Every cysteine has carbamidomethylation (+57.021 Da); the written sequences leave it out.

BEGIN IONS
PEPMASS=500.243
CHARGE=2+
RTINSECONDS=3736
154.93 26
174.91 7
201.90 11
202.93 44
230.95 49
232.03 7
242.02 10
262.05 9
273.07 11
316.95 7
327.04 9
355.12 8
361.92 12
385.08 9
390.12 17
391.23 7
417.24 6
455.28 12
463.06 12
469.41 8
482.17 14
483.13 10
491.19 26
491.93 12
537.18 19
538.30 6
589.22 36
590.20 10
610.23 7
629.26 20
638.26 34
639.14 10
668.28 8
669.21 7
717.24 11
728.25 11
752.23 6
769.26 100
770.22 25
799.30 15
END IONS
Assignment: VMMTFQSR
Confidence: 0.99
Mods: none; Formula: C42H70N12O12S2; Backbone bonds with an ion: 6 of 7; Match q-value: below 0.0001; Organism: Escherichia coli
Ions assigned: 769.26 -> y6; 230.95 -> b2; 202.93 -> a2; 638.26 -> y5; 491.19 -> p-H2O^2+; 770.22 -> y6 13C; 537.18 -> y4; 390.12 -> y3; 361.92 -> b3; 463.06 -> b4; 639.14 -> y5 13C; 385.08 -> y6^2+; 262.05 -> y2; 174.91 -> y1; 610.23 -> b5; 538.30 -> y4 13C; 752.23 -> y6-NH3

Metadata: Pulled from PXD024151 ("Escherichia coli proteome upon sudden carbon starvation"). Organism of origin: Escherichia coli. Sample details: material: cells. The proteins were cleaved with trypsin. Acquisition details: instrument LTQ Orbitrap Elite, fragmentation CID. Fragment m/z values are accurate only to about 0.5.